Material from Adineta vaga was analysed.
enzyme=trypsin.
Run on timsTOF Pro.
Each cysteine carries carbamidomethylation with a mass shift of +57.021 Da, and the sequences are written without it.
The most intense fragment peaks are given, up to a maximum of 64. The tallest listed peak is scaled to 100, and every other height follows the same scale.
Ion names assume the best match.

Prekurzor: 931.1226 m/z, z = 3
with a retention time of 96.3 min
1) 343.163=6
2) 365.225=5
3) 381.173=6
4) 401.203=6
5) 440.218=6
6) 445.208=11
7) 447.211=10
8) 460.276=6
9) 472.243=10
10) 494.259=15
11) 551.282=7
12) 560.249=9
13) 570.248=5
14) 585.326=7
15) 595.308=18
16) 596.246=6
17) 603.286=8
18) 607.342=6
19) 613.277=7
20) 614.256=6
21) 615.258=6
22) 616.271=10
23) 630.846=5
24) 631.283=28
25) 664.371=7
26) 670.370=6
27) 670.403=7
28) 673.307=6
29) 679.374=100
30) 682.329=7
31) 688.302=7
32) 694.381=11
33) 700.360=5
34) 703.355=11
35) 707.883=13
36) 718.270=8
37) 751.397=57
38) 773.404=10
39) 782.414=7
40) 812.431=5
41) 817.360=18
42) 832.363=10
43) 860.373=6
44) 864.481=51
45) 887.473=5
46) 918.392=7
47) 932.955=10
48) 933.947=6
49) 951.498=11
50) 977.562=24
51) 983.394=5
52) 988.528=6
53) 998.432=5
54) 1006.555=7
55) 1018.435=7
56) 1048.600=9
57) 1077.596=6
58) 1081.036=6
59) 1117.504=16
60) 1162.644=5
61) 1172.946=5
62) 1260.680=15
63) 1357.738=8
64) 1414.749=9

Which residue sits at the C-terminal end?
That is lysine (K).

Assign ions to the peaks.
494.259 y4, 595.308 y5, 694.381 y6, 751.397 y7, 864.481 y8, 977.562 y9, 1048.600 y10, 1260.680 y12, 630.846 y12^2, 1357.738 y13, 679.374 y13^2, 1414.749 y14, 707.883 y14^2, 773.404 y15^2, 1081.036 y20^2, 445.208 b5, 631.283 b6, 817.360 b7, 1018.435 b9, 1117.504 b10, 670.370 y13-H2O^2, 613.277 b6-H2O, 614.256 b6-NH3, 603.286 a6, 343.163 internal NVE, 401.203 internal VTEA, 607.342 internal PPDAIL

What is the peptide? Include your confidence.
1. ASTNAWWSNVEMGPPDAILGVTEAFK - 99%

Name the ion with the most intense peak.
m/z 679.374, ion y13^2, the last 13 residues (PPDAILGVTEAFK), charge 2+.

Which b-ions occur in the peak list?
b5, b6, b7, b9 and b10.

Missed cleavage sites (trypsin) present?
Count: 0.